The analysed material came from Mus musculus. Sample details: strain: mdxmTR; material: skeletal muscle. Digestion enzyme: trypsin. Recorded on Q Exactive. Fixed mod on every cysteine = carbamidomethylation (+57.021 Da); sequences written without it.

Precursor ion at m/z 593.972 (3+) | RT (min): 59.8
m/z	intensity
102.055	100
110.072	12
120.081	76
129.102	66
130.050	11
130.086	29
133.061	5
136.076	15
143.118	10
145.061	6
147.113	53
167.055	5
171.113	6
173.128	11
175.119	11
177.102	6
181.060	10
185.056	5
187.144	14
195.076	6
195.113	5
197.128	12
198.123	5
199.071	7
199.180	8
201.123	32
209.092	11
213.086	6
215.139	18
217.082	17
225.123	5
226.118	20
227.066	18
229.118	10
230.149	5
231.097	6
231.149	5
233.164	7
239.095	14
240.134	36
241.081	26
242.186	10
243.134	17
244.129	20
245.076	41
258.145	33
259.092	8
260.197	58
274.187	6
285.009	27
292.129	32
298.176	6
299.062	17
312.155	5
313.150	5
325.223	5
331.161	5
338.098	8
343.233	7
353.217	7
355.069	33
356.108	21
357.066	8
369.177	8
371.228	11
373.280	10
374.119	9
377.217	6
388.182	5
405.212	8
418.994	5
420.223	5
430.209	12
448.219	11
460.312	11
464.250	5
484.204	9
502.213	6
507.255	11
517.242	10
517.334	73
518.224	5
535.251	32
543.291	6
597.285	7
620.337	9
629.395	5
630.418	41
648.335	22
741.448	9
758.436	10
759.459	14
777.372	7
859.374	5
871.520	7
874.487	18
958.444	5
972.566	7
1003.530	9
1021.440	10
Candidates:
1) DKSGFIEEDELGSILK (secure, 99%)
Mods: none
Elemental formula: C78H126N18O29
Theoretical neutral mass: 1778.8938 Da
Explained intensity: 59%
Cleavages seen: 14 of 15
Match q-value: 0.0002
Protein match: Parvalbumin alpha (Pvalb, P32848)
Protein positions: 54-69
Organism: Mus musculus
Precursor neutral mass: 1778.894 Da
Order taken from the database: D1-K2
Matched peaks: immonium E 102.055; immonium F 120.081; y5 517.334; y1-H2O 129.102; y2 260.197; y1 147.113; y6 630.418; LGS-H2O internal 240.134; LGS internal 258.145; SGF internal 292.129; b5 535.251; y1-NH3 130.086; b6 648.335; EED-H2O internal 356.108; b2-H2O 226.118; b2 244.129; y8 874.487; y7 759.459; y3²⁺ 187.144; y7-H2O²⁺ 371.228; y4 460.312; a5 507.255; y3 373.280; b9 1021.440; y2-H2O 242.186; b5-H2O 517.242; EED internal 374.119; y7-H2O 741.448; y9 1003.530; a6 620.337; SGFI internal 405.212; b7 777.372; b3 331.161; KSGF internal 420.223; b3-H2O 313.150; b4 388.182; b5-NH3 518.224